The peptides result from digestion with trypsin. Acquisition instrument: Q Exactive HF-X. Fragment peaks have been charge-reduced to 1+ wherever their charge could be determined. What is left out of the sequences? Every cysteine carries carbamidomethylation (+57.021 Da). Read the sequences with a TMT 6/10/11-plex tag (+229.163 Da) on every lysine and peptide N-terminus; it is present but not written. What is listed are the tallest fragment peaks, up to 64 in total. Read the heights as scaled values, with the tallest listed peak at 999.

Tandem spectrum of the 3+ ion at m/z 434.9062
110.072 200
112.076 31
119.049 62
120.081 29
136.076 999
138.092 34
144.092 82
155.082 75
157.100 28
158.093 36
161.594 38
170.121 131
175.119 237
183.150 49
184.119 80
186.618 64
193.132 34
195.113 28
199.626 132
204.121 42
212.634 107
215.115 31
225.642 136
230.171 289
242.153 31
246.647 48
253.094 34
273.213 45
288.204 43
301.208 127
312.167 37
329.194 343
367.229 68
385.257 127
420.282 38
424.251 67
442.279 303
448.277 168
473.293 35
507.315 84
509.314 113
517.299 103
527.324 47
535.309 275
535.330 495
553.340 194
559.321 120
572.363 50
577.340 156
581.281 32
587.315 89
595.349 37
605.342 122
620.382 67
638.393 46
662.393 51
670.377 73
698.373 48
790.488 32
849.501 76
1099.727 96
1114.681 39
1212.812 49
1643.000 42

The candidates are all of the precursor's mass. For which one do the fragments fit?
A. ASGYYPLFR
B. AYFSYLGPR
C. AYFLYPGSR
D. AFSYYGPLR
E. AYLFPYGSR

Answer: D

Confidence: 0.99
Peak identities:
120.081,F immonium
136.076,Y immonium
155.082,internal GP
158.093,y_1-NH3
175.119,y_1
193.132,y_3++
230.171,intact tag
273.213,a_1
288.204,y_2
301.208,b_1
385.257,y_3
420.282,a_2
442.279,y_4
448.277,b_2
507.315,a_3
517.299,b_3-H2O
535.309,b_3
605.342,y_5
670.377,a_4
698.373,b_4